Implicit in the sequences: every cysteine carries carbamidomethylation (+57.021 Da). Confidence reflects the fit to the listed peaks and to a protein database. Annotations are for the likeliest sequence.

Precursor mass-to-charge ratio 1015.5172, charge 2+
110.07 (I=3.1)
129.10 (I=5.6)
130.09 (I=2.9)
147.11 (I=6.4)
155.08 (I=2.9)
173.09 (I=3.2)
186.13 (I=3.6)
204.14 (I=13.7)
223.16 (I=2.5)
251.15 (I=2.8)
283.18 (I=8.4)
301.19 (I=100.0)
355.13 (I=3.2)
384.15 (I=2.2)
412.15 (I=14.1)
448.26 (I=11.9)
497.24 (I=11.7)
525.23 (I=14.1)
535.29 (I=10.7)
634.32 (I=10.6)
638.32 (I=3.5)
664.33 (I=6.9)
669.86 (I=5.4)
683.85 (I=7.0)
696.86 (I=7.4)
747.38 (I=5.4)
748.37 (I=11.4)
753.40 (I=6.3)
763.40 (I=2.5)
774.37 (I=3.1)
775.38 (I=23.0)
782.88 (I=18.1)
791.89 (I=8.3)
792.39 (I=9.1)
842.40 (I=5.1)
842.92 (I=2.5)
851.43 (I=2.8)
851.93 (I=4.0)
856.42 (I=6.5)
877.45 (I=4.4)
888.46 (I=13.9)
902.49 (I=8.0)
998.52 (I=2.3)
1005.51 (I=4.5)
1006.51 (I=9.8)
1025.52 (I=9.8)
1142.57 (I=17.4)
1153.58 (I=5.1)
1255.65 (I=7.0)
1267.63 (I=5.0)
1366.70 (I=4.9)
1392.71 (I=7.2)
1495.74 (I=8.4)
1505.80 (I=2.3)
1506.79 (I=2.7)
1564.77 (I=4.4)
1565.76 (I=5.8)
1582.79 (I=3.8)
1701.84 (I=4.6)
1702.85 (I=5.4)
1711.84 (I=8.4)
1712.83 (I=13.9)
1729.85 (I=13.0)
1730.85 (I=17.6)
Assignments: y1 = 147.11, y2 = 204.14, y3 = 301.19, y4 = 448.26, y5 = 535.29, y6 = 664.33, y7 = 763.40, y8 = 877.45, y9 = 1005.51, y10 = 1142.57, y11 = 1255.65, y12 = 1392.71, y12^2 = 696.86, y13 = 1505.80, y13^2 = 753.40, y17^2 = 902.49, b4 = 355.13, b5 = 412.15, b6 = 525.23, b7 = 638.32, b8 = 775.38, b9 = 888.46, b10 = 1025.52, b11 = 1153.58, b12 = 1267.63, b12^2 = 634.32, b13 = 1366.70, b13^2 = 683.85, b14 = 1495.74, b14^2 = 748.37, b15^2 = 791.89, b16 = 1729.85, y1-H2O = 129.10, y1-NH3 = 130.09, y2-H2O = 186.13, y3-H2O = 283.18, b15-H2O = 1564.77, b15-H2O^2 = 782.88, b16-H2O = 1711.84, b16-H2O^2 = 856.42, a5 = 384.15, a6 = 497.24, a8 = 747.38, a16 = 1701.84, parent-H2O^2 = 1006.51, internal-PG = 155.08, internal-LH-CO = 223.16, internal-LH = 251.15, Imm-H = 110.07, b15^2 13C = 792.39, b15-H2O 13C = 1565.76, a16 13C = 1702.85, b16-H2O 13C = 1712.83, b16 13C = 1730.85
Candidates:
- (-17.03)-QDAGGILHIHQNVESFPGK (firm)
Modified residues: cyclisation to pyroglutamate on the N-terminus; Chemical formula: C90H136N26O28; Matched intensity: 94%; Bond coverage: 16 of 18; Residues whose order the peaks leave open: Q1-D2, A3-G4

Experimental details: Sample organism: Homo sapiens. The digesting enzyme was trypsin. Frag. method: HCD.